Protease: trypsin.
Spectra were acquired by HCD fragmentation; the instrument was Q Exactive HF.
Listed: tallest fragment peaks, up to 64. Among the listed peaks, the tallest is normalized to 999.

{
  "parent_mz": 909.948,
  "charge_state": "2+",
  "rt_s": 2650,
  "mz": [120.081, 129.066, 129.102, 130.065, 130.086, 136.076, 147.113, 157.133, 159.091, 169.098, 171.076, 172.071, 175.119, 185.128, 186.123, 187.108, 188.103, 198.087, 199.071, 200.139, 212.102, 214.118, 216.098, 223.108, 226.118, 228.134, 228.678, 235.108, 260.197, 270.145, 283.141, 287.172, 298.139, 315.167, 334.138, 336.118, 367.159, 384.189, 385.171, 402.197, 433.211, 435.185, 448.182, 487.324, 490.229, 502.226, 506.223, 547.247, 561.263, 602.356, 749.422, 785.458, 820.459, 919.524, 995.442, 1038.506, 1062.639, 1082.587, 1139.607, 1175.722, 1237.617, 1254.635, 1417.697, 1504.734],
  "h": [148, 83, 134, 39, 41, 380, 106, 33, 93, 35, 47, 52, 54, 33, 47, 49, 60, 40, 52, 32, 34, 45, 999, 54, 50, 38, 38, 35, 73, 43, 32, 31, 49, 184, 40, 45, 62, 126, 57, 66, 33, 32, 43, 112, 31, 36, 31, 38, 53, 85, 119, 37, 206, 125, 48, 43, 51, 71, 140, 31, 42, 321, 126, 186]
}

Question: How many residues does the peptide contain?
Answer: Residues: 16.

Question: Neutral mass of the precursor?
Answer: From (m/z − 1.00728) × 2 we get 1817.881 Da.

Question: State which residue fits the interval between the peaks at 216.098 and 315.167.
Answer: Delta = 99.069; match: valine (V) (residue mass 99.068).

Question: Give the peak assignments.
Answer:
147.113,y1
260.197,y2
487.324,y4
602.356,y5
749.422,y6
820.459,y7
919.524,y8
1082.587,y9
1139.607,y10
1254.635,y11
1417.697,y12
1504.734,y13
216.098,b2
315.167,b3
402.197,b4
129.102,y1-H2O
130.086,y1-NH3
1237.617,y11-NH3
198.087,b2-H2O
199.071,b2-NH3
298.139,b3-NH3
384.189,b4-H2O
385.171,b4-NH3
547.247,b5-H2O
188.103,a2
287.172,a3
169.098,internal VS-H2O
186.123,internal NV-CO
187.108,internal VS
200.139,internal NI-CO
214.118,internal NV
228.134,internal NI
334.138,internal AFD
336.118,internal YN(+0.98)G
433.211,internal VAFD
435.185,internal N(+0.98)GYV
448.182,internal AFDN
490.229,internal FDNI
120.081,Imm-F
136.076,Imm-Y

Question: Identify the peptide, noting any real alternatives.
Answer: TNVSYN(+0.98)GYVAFDNILK, probability 99%

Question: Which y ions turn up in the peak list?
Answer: y1, y2, y4, y5, y6, y7, y8, y9, y10, y11, y12 and y13.

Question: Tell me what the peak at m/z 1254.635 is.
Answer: m/z: 1254.635 | Ion: y11 | Description: the last 11 residues (NGYVAFDNILK), charge 1+

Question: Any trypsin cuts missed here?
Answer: The peptide contains none.